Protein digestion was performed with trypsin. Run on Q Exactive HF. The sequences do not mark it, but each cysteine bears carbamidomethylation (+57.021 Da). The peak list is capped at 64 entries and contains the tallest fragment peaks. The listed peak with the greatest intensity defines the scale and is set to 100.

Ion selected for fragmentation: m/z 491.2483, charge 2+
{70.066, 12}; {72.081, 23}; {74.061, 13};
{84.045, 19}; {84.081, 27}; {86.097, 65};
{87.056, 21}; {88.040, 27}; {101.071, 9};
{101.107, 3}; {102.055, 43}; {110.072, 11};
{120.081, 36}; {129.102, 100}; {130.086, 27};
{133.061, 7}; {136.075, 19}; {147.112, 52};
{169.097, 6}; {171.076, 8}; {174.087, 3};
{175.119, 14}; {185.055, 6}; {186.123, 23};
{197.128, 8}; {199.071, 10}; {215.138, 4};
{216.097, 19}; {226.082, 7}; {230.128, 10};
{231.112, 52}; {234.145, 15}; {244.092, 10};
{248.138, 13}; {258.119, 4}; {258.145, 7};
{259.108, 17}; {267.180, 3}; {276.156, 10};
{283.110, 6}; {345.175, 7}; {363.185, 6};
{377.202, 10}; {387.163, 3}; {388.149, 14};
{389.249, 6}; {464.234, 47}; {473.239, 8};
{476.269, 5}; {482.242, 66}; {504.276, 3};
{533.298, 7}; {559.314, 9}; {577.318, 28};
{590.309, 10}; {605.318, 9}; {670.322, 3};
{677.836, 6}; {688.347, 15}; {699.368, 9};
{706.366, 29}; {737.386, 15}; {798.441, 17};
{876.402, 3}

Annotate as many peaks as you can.
| m/z | ion |
|---|---|
| 74.061 | Imm-T |
| 84.045 | Imm-E-H2O |
| 84.081 | Imm-K-NH3 |
| 86.097 | Imm-L/I |
| 101.071 | a1 |
| 101.107 | Imm-K |
| 102.055 | Imm-E |
| 120.081 | Imm-F |
| 129.102 | y1-H2O |
| 130.086 | y1-NH3 |
| 147.112 | y1 |
| 248.138 | a2 |
| 258.145 | y2-H2O |
| 259.108 | b2-NH3 |
| 276.156 | y2 |
| 345.175 | y6-NH3++ |
| 377.202 | y3 |
| 387.163 | b3-H2O |
| 388.149 | b3-NH3 |
| 464.234 | y4 |
| 482.242 | p-H2O++ |
| 577.318 | y5 |
| 688.347 | y6-H2O |
| 706.366 | y6 |

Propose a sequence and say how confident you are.
QFELSTEK (99%)

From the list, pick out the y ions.
y1, y2, y3, y4, y5 and y6.

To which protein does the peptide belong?
CCHC-type domain-containing protein (100116612, A0A7M7G1J8), residues 167 to 174.

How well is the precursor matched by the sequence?
From the calculated m/z, 491.2480, an error of +0.6 ppm follows.